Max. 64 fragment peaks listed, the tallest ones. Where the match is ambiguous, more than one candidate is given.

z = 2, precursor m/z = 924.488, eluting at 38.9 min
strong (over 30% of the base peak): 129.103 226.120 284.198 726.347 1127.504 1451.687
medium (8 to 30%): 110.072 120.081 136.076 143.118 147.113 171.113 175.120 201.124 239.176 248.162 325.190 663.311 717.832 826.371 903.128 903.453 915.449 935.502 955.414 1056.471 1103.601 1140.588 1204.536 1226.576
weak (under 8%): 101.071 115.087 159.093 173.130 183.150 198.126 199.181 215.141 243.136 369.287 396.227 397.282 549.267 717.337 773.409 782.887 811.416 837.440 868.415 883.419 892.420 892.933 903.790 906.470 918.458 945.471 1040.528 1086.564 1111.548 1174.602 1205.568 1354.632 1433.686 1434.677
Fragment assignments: 101.071: immonium Q; 129.103: y1-H2O; 136.076: immonium Y; 143.118: a2; 147.113: y1; 159.093: immonium W; 171.113: b2; 198.126: int(PQ-CO); 226.120: int(PQ); 248.162: y2; 284.198: b3; 325.190: int(PQV); 369.287: a4; 396.227: int(PQVA); 397.282: b4; 549.267: y4; 663.311: y5; 717.337: y12-H2O 2+; 717.832: y12-NH3 2+; 726.347: y12 2+; 782.887: y13 2+; 826.371: y6; 955.414: y7; 1056.471: y8; 1127.504: y9; 1226.576: y10; 1354.632: y11; 1433.686: y12-H2O; 1451.687: y12
Sequence: GLLLPQVATEYNWDTK
Confidence in the match: 0.99
Molecular formula: C85H130N20O26
Calculated monoisotopic mass: 1846.9465 Da
Matched intensity: 67%
Bonds covered: 13 of 15
Taxon: Methanococcus maripaludis

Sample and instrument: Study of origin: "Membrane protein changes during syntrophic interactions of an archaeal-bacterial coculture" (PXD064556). The study's record names Nitratidesulfovibrio vulgaris str. Hildenborough and Methanococcus maripaludis S2. Cleaved with trypsin. The peptide ions were fragmented by HCD; the mass spectrometer was Orbitrap Exploris 480.